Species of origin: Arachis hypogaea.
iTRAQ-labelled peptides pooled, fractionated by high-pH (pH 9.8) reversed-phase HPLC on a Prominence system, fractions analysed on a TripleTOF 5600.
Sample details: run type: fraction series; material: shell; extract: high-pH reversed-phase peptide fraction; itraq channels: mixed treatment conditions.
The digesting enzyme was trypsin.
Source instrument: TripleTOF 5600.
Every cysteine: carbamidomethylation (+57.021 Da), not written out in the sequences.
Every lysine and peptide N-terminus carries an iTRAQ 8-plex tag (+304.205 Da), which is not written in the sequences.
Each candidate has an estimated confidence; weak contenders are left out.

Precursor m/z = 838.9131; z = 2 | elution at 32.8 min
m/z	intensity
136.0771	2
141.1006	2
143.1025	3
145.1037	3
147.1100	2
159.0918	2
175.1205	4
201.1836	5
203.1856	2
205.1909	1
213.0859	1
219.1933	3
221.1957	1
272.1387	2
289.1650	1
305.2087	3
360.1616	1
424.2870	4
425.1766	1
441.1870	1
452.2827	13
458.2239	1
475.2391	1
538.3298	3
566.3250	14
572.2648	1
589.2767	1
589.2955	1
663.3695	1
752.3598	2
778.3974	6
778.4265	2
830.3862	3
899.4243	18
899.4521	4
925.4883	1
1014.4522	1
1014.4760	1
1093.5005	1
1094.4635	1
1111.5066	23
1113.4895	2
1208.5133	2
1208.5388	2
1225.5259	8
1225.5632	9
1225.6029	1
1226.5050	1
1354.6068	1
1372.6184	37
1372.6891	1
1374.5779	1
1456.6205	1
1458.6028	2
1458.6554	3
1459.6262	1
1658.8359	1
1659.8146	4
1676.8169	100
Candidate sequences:
1) FNPDFYNWNR: firm, 99%
PTMs: only the fixed ones | Molecular formula: C72[13C]7H105N20[15N]O20 | Mass error: +4.0 ppm | Intensity explained: 67% | Bond coverage: 9 of 9 | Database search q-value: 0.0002 | Order not shown by the fragments: none
Fragment matches: [(136.08, "Imm-Y"), (159.09, "Imm-W"), (175.12, "y(1)+"), (272.14, "y(2)-NH3+"), (289.17, "y(2)+"), (424.29, "a(1)+"), (452.28, "b(1)+"), (458.22, "y(3)-NH3+"), (475.24, "y(3)+"), (538.33, "a(2)+"), (566.33, "b(2)+"), (572.26, "y(4)-NH3+"), (589.28, "y(4)+"), (663.37, "b(3)+"), (752.36, "y(5)+"), (778.40, "b(4)+"), (830.39, "parent-NH3++"), (899.42, "y(6)+"), (925.49, "b(5)+"), (1014.45, "y(7)+"), (1093.50, "y(8)-H2O+"), (1094.46, "y(8)-NH3+"), (1111.51, "y(8)+"), (1208.51, "y(9)-NH3+"), (1225.53, "y(9)+"), (1676.82, "parent+")]